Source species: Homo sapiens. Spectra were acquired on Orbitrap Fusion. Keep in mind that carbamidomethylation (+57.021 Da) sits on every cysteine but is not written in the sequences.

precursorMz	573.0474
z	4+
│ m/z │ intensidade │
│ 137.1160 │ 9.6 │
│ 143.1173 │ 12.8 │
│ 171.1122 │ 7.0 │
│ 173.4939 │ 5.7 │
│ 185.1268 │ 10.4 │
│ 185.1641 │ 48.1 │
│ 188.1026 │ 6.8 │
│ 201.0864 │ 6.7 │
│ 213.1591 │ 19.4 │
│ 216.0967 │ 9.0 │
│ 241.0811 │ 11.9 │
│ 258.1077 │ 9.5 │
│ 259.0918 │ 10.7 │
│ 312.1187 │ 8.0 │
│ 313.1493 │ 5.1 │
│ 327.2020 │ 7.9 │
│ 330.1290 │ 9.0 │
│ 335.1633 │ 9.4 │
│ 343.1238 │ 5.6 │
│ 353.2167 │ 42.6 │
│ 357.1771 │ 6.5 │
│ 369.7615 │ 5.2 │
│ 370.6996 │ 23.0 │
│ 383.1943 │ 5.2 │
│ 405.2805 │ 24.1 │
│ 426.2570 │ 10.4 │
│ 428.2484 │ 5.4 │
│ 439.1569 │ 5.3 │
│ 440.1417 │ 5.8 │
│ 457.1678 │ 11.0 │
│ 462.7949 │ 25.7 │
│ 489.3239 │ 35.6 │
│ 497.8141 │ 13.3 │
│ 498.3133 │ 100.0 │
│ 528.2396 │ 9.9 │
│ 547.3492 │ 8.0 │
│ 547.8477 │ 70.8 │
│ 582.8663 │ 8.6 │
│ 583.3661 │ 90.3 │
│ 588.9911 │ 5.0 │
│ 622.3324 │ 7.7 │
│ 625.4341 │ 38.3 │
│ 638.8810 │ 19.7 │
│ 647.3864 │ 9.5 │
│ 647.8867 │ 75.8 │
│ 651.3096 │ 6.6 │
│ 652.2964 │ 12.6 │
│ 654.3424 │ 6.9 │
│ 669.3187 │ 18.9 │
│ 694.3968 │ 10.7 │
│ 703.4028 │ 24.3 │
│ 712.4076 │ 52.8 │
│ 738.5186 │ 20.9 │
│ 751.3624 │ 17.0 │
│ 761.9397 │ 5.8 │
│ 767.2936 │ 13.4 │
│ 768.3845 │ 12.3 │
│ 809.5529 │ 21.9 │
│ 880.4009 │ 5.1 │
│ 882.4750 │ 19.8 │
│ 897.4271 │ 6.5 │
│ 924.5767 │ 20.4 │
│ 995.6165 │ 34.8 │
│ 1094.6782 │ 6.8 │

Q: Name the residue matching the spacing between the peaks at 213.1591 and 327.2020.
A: Gap: 114.0429 | Match: asparagine (N) | Residue mass: 114.0429

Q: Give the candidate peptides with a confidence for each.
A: VLNTGS[Phospho]DVEEAVADALK[Label:13C(6)15N(2)]K[Label:13C(6)15N(2)]PAR[Label:13C(6)15N(4)] 95%

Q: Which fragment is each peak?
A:
  143.12 internal AV-CO
  171.11 internal AV
  185.13 y1
  185.16 a2
  188.10 internal NT-CO
  201.09 internal EA
  213.16 b2
  216.10 internal NT
  241.08 internal EE-H2O
  258.11 internal ADA
  259.09 internal EE
  312.12 internal EEA-H2O
  327.20 b3
  330.13 internal EEA
  353.22 y3
  357.18 internal AVAD
  369.76 y6^2
  405.28 y7^2
  428.25 b4
  462.79 y8^2
  489.32 y4
  498.31 y9^2
  547.85 y10^2
  583.37 y11^2
  625.43 y5
  638.88 y12-H2O^2
  647.89 y12^2
  669.32 b7-H3PO4
  703.40 y13-H2O^2
  712.41 y13^2
  738.52 y6
  761.94 y14^2
  767.29 b7
  768.38 b8-H3PO4
  809.55 y7
  882.48 y17-H3PO4^2
  897.43 b9-H3PO4
  924.58 y8
  995.62 y9
  1094.68 y10

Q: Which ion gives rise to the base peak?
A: The annotation at m/z 498.3133 is y9^2, which stands for the last 9 residues (ADALKKPAR), charge 2+.

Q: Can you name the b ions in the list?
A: b2, b3, b4 and b7.

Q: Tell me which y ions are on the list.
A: y1, y3, y4, y5, y6, y7, y8, y9, y10, y11, y12, y13 and y14.

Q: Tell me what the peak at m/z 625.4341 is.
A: m/z 625.4341 = y5; the last 5 residues (KKPAR), charge 1+.